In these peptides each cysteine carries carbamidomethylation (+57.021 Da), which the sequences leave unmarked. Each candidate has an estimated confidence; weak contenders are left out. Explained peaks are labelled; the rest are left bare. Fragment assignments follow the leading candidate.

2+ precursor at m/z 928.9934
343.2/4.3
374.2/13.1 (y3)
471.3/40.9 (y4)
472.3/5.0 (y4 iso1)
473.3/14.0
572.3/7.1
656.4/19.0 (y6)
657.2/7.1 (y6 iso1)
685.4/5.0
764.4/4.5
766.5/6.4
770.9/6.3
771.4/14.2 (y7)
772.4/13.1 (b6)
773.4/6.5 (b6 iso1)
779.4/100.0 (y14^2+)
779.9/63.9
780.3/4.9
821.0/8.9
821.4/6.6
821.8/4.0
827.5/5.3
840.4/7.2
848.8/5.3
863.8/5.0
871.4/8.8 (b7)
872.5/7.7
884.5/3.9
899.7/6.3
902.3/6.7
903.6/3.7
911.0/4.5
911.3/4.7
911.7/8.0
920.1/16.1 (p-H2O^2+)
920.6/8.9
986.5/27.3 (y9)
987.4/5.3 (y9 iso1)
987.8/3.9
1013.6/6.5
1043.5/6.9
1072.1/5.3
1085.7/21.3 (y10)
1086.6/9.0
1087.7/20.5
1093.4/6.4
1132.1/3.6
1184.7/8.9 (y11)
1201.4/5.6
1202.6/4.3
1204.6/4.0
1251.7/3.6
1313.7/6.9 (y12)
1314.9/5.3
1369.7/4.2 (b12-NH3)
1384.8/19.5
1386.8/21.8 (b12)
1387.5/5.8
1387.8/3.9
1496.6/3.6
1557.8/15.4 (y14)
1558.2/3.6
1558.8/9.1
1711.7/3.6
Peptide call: LWPFEVVSQDGKPNIK, 0.99
Modifications: none
Chemical formula: C87H133N21O24
Calculated monoisotopic mass: 1855.9832 Da
Bond coverage: 9 of 15
Protein: Uncharacterized protein (AB1Y20_014575, A0AB34IES0)
Location: 109-124
Taxon: Prymnesium parvum
Observed mass: 1855.972 Da
Residues the ladder does not order: L1-W2, P3-F4, S8-Q9, G11-K12, N14-K16

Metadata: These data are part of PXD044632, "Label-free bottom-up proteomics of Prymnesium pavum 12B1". Material from Prymnesium parvum was analysed. The protease used was trypsin. Instrument: Orbitrap Fusion, CID. The fragment scans are low resolution (about ±0.5 m/z).